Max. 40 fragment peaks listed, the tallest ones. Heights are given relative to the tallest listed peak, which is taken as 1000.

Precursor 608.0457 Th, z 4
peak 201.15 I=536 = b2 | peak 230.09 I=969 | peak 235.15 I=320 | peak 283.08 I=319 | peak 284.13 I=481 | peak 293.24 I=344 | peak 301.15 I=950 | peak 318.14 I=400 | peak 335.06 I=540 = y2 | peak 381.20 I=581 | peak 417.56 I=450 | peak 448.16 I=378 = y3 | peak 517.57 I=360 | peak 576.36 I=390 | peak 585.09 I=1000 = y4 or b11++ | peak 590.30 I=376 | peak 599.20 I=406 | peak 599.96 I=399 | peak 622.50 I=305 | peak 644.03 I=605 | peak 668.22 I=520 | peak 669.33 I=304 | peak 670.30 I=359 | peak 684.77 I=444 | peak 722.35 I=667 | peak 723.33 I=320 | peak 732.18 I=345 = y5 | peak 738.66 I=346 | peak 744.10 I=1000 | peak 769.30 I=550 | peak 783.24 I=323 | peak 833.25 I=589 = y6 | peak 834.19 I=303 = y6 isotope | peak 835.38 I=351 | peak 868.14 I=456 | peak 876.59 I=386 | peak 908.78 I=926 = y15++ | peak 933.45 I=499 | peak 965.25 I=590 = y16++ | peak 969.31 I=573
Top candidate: SINDAIADRPDDLTVTM[Oxidation]HIC[Carbamidomethyl]R
Confidence: 90%
PTMs: oxidation on M17 and carbamidomethylation on C20
Formula: C99H165N31O36S2
Theoretical neutral mass: 2428.1475 Da
Precursor mass error: +2.5 ppm
Explained intensity: 26%
Cleavages seen: 7 of 20
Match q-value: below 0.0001
From protein: Uncharacterized protein YxjG (yxjG, P42318)
Neutral mass: 2428.154 Da
Order not shown by the fragments: S1-I2, N3-A5, A7-V15, M17-H18, C20-R21

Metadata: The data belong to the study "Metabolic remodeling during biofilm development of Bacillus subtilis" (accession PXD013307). The sample material stems from Bacillus subtilis subsp. subtilis NCIB 3610 = ATCC 6051 = DSM 10. Experimental condition: strain: NCIB 3610; material: pellicle biofilm cells; time: 28 h. Enzymatic digestion was performed using trypsin. The fragmentation method was HCD. Fragment masses are of low resolution, good to about 0.5 m/z.